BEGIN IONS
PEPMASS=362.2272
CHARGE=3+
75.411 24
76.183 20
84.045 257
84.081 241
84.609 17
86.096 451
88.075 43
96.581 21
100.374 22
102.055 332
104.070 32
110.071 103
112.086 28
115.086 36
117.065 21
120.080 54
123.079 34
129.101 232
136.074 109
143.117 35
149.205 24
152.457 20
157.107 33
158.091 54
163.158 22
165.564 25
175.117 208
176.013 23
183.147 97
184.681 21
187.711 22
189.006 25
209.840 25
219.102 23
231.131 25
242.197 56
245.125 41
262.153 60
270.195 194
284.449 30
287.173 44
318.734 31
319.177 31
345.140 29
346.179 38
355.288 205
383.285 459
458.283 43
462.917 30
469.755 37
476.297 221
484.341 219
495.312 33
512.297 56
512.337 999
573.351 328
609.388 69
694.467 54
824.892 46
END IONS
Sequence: RIIEPLTSR - secure
PTMs: none
Precursor error: +18.2 ppm
Cleavages seen: 6 of 8
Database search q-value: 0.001
Source protein: Replication factor C subunit 4 (RFC4, P35249)
Position in protein: 185-193
Organism: Homo sapiens
Measured neutral mass: 1083.660 Da
Order not fixed by the main ion series: R1-I2, L6-T7
Assignments: 84.045 is imm(E-H2O); 86.096 is imm(L/I); 102.055 is imm(E); 158.091 is y1-NH3; 175.117 is y1; 183.147 is b3-H2O 2+; 242.197 is a2; 245.125 is y2-NH3; 262.153 is y2; 270.195 is b2; 287.173 is y5 2+; 346.179 is y3-NH3; 355.288 is a3; 383.285 is b3; 458.283 is y4-H2O; 476.297 is y4; 484.341 is a4; 495.312 is b4-NH3; 512.337 is b4; 573.351 is y5; 609.388 is b5

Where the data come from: The sample was prepared from Homo sapiens. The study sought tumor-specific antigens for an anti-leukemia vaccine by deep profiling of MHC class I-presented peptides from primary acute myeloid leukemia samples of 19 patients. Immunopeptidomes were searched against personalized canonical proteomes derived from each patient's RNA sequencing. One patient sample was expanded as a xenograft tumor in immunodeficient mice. Experimental condition: material: leukemic blasts; clinical group: acute myeloid leukemia; extract: MHC class I peptides. No protease was used to prepare these peptides. Measured on Q Exactive HF.